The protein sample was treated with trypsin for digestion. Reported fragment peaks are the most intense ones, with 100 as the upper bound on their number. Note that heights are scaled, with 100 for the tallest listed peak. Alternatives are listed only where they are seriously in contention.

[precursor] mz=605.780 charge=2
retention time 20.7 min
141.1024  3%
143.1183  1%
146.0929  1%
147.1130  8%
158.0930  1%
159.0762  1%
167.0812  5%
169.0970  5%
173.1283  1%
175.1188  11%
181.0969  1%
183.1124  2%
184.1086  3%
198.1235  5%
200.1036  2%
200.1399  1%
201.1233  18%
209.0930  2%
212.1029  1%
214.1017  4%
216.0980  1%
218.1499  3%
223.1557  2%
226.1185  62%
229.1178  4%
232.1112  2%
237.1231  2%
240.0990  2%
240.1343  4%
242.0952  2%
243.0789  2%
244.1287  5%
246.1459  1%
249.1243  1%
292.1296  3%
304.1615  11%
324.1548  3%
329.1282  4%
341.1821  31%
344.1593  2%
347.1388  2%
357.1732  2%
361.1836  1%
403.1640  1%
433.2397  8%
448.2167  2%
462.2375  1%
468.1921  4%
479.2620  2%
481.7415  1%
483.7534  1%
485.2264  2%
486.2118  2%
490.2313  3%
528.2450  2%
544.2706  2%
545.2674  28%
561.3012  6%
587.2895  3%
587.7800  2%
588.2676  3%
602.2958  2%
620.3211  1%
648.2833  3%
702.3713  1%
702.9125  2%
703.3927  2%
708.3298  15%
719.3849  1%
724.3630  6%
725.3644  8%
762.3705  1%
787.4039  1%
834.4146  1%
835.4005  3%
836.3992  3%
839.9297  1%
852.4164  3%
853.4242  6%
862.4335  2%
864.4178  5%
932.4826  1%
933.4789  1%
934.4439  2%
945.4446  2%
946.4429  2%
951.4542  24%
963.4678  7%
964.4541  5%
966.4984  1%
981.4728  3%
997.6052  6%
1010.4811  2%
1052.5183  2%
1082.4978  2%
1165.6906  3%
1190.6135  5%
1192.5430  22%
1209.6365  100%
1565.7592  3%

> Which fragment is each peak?
175.1188 -> y1 | 304.1615 -> y2 | 361.1836 -> y3 | 448.2167 -> y4 | 545.2674 -> y5 | 708.3298 -> y6 | 864.4178 -> y7 | 951.4542 -> y8 | 1082.4978 -> y9 | 347.1388 -> b3 | 158.0930 -> y1-NH3 | 344.1593 -> y3-NH3 | 528.2450 -> y5-NH3 | 242.0952 -> b2-H2O | 243.0789 -> b2-NH3 | 329.1282 -> b3-H2O | 648.2833 -> b5-H2O | 232.1112 -> a2

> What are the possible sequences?
QMSK(fo)YPSGER 90%

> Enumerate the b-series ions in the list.
b3.

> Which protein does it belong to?
Complement factor H-related protein 1 (CFHR1, Q03591), residues 162 to 171 (not unique: other genes encoding it, 1).